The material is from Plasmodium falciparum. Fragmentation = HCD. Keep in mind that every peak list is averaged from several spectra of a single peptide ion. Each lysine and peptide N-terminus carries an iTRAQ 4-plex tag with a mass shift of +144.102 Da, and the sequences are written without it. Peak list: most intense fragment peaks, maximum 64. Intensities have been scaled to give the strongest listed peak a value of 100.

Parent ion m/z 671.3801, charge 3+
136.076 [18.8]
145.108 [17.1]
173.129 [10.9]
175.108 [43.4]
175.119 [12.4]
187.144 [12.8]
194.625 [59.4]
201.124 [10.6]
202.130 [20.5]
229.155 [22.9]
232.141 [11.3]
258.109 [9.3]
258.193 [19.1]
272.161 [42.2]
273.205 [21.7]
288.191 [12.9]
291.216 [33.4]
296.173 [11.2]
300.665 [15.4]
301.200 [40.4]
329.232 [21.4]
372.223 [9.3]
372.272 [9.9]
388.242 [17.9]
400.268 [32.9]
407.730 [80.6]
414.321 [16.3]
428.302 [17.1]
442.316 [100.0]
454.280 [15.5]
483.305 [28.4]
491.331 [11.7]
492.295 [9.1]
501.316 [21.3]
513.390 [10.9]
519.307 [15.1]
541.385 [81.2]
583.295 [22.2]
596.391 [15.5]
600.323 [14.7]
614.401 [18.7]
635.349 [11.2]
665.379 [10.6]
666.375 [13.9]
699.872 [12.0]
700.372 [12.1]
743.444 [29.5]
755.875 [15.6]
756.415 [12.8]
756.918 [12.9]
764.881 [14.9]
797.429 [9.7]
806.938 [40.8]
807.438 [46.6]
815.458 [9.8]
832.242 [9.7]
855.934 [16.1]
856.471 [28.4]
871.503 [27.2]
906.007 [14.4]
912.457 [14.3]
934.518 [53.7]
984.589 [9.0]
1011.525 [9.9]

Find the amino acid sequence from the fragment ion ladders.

The precursor m/z of 671.3801 at charge 3+ translates to a neutral mass of 2011.118 Da.

y series from the C-terminal end, starting value H2O + H+ (19.018):
y1 175.119: +156.101 = R
y2 232.141: +57.022 = G
y3 388.242: +156.101 = R
y5 600.323: +212.081 = a gap consistent with D + P
From the last y ion up to MH+: 1411.80 = a stretch of undetermined residues

b series read N-terminus first; origin at a proton (1.007):
b1 202.130: +201.123 = G with the terminal +144.10
b2 301.200: +99.070 = V
b3 400.268: +99.068 = V
b4 501.316: +101.048 = T
b5 614.401: +113.085 = L/I
b6 743.444: +129.043 = E
b7 871.503: +128.059 = Q
b8 984.589: +113.086 = L/I

From b 984.589, y 600.323 and the neutral mass: 428.22 = a stretch of undetermined residues

Reading, N- to C-terminus: GVVTLEQL<gap 428.22><gap 212.081>RGR (unresolved stretches are given as masses). L = Leu or Ile.

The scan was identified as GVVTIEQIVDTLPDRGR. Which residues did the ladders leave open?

Gap 428.22 -> VDTL (428.227)
Gap 212.081 -> PD (212.080)
Whole peptide: calculated 2011.118 Da, measured 2011.118.

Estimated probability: 0.99
Interpreted peaks: {"y1": 175.119, "y2": 232.141, "y3": 388.242, "y3^2": 194.625, "y5": 600.323, "y5^2": 300.665, "y7^2": 407.730, "y11^2": 635.349, "y12^2": 699.872, "y13^2": 756.415, "y14^2": 806.938, "y15^2": 856.471, "y16^2": 906.007, "b1": 202.130, "b2": 301.200, "b3": 400.268, "b4": 501.316, "b5": 614.401, "b6": 743.444, "b7": 871.503, "b8": 984.589, "y5-NH3": 583.295, "y7-NH3": 797.429, "y8-NH3": 912.457, "y9-NH3": 1011.525, "b4-H2O": 483.305, "b5-H2O": 596.391, "a2": 273.205, "a3": 372.272, "precursor-H2O^3": 665.379, "internal-VT-CO": 173.129, "internal-VT": 201.124, "internal-EQ": 258.109, "tag ion": 145.108, "y12^2 iso1": 700.372, "y13^2 iso1": 756.918, "y14^2 iso1": 807.438}